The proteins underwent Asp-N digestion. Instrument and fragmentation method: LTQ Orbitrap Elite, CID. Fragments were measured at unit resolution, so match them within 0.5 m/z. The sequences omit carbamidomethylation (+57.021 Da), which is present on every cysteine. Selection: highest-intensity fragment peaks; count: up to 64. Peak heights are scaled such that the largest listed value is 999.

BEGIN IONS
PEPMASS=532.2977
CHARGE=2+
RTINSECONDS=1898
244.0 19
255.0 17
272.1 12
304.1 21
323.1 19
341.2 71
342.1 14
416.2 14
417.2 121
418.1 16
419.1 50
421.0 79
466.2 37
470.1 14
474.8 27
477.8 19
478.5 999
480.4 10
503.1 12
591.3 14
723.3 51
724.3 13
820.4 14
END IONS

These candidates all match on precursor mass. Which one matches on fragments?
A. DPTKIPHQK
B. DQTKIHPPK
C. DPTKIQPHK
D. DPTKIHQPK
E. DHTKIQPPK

B fits best.

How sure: 0.99
Identified fragments: {"y(3)": 341.2, "y(4)": 478.5, "y(8)(2+)": 474.8, "b(6)": 723.3, "b(6)+i": 724.3}